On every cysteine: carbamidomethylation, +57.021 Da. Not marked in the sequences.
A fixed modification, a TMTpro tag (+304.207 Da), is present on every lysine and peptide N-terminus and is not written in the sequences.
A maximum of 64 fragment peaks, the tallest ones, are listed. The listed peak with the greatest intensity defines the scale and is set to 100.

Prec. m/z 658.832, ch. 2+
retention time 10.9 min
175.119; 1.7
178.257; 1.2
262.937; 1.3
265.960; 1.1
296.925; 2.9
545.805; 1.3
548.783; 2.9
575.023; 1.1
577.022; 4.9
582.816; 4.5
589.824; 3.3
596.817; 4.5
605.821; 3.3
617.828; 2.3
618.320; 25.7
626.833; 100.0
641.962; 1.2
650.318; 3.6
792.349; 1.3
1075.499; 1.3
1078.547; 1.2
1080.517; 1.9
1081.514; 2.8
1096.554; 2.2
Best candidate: RMMM(+15.99)QSGR, probability 30% / RMM(+15.99)MQSGR, probability 20% / RM(+15.99)MMQSGR, probability 10%
The doubt is over which residue is modified.
Peak labels, assuming the first: 175.119 y1, 626.833 prec-CH4SO²⁺, 650.318 prec-NH3²⁺, 792.349 y7-CH4SO, 1078.547 b7-CH4SO

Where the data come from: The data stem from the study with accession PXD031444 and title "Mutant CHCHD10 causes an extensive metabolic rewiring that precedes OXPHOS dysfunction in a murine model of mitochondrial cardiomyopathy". Taxonomy: Mus musculus. The protein sample was treated with trypsin for digestion. Precursors were fragmented using HCD; instrument: Orbitrap Fusion Lumos.